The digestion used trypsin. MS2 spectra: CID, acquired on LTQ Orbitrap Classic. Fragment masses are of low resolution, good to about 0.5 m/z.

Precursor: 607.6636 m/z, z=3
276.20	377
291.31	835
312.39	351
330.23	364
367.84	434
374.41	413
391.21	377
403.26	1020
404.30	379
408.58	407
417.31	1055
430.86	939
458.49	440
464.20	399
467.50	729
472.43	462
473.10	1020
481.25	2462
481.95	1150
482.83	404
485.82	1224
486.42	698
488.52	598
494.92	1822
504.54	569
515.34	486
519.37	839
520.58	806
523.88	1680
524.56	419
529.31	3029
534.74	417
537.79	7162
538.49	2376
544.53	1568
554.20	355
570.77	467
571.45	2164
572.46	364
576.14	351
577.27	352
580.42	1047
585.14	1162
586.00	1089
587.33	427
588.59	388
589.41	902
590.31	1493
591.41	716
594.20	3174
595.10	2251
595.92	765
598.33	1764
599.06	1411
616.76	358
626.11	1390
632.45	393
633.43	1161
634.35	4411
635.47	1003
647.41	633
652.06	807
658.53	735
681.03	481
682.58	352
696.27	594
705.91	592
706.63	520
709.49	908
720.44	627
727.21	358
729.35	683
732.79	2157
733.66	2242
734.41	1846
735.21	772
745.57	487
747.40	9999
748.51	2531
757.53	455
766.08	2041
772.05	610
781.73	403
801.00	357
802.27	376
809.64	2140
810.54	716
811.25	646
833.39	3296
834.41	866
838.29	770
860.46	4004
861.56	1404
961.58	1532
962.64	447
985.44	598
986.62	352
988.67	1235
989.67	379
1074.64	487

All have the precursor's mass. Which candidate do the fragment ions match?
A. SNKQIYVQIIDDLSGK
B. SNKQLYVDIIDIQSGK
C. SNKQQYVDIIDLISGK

SNKQIYVQIIDDLSGK, choice A. b and y ions matched: 31 for A, 19 for B and 16 for C.

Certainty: 99%
Peak identities:
291.31,y3+
330.23,b3+
417.31,b7++
430.86,y8++
481.25,b8++
485.82,y9-H2O++
494.92,y9++
519.37,y5+
537.79,b9++
544.53,y10++
571.45,b5+
572.46,b5+ 13C
594.20,b10++
626.11,y11++
634.35,y6+
635.47,y6+ 13C
652.06,b11++
709.49,b12++
729.35,y7-H2O+
734.41,b6+
747.40,y7+
748.51,y7+ 13C
766.08,b13++
809.64,b14++
833.39,b7+
834.41,b7+ 13C
860.46,y8+
861.56,y8+ 13C
961.58,b8+
962.64,b8+ 13C
988.67,y9+
989.67,y9+ 13C
1074.64,b9+